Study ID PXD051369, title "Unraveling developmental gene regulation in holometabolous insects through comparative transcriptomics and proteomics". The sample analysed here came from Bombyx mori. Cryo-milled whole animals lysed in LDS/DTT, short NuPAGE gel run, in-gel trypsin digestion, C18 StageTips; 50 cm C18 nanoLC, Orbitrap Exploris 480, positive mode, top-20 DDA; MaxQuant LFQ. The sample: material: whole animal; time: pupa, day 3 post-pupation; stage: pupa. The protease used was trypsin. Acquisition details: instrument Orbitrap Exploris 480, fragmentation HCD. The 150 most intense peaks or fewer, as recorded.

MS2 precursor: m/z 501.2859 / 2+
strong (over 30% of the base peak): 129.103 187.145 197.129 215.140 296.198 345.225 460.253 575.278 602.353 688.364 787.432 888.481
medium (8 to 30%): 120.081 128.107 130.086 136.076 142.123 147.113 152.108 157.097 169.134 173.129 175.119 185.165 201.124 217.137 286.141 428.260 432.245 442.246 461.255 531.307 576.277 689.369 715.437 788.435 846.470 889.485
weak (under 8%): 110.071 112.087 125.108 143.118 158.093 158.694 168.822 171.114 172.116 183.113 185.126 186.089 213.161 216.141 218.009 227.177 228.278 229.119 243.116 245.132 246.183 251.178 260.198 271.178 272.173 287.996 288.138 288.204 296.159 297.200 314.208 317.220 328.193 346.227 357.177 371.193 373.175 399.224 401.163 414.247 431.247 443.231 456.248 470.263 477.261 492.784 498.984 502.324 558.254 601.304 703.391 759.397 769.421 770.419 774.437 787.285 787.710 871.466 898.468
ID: LTVLDN(deam)GLR
Match probability: 0.99
Modifications: deamidation on N6
Formula: C43H76N12O15
Precursor mass error: +1.9 ppm
Cleavages seen: 8 of 8
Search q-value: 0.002
Source protein: Mitochondrial-processing peptidase subunit beta (A0A8R2GE06)
Protein's organism: Bombyx mori
Observed mass: 1000.557 Da
Ions assigned: {"175.119": "y1+ +R", "288.204": "y2+ +L", "345.225": "y3+ +G", "460.253": "y4+ +N(deam)", "575.278": "y5+ +D", "688.364": "y6+ +L", "787.432": "y7+ +V", "888.481": "y8+ +T", "215.140": "b2+ +LT", "314.208": "b3+ +V", "158.093": "y1-NH3+", "271.178": "y2-NH3+", "558.254": "y5-NH3+", "769.421": "y7-H2O+", "197.129": "b2-H2O+", "296.198": "b3-H2O+", "187.145": "a2+", "143.118": "int. GL-CO", "171.114": "int. GL", "173.129": "int. TV-CO", "183.113": "int. TV-H2O", "185.165": "int. VL-CO", "201.124": "int. TV", "213.161": "int. VL", "229.119": "int. LD", "286.141": "int. N(deam)GL", "112.087": "immonium R-NH3", "216.141": "b2+ iso1", "297.200": "b3-H2O+ iso1", "346.227": "y3+ iso1", "461.255": "y4+ iso1", "576.277": "y5+ iso1", "689.369": "y6+ iso1", "788.435": "y7+ iso1", "889.485": "y8+ iso1"}